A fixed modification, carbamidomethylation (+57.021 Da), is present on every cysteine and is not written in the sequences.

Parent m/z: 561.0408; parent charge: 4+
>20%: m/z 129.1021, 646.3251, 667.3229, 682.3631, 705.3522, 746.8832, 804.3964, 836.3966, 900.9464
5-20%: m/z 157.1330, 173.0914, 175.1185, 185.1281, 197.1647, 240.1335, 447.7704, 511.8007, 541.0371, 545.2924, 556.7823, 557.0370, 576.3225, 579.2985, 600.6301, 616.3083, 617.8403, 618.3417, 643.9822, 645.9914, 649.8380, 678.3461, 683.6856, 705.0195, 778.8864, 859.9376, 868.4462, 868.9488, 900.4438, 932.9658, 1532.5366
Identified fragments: 175.12 is y1 +R; 447.77 is y7^2+; 511.80 is y8^2+ +Q; 576.32 is y9^2+ +E; 649.84 is y10^2+ +M(ox); 778.89 is y12^2+ +EE; 836.40 is y13^2+ +D; 900.44 is y14^2+ +K; 600.63 is y14^3+; 667.32 is y16^3+ +AE; 705.02 is y17^3+ +L; 617.84 is y10-CH4SO^2+; 705.35 is y11-H2O^2+; 746.88 is y12-CH4SO^2+; 804.40 is y13-CH4SO^2+; 868.45 is y14-CH4SO^2+; 556.78 is p-NH3^4+; 557.04 is p-NH3^4+ isotope; 618.34 is y10-CH4SO^2+ isotope; 868.95 is y14-CH4SO^2+ isotope
Candidates:
* KLAEKDEEM(ox)EQAKRNHLR [very high]
Mass error: +0.4 ppm
Protein: Myosin-7 (MYH7, P12883)
Position in protein: 1575-1592
Organism: Homo sapiens
Order not fixed by the main ion series: A3-E4, A12-L17

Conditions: The origin of the sample is Homo sapiens. Recorded for this sample: clinical group: histologically normal; time: fetal; material: heart; extract: basic reversed-phase peptide fractionation; method: basic reversed-phase fractionation, LTQ Orbitrap Elite; fraction: 04. The proteins had been digested by trypsin. Fragmentation used: HCD.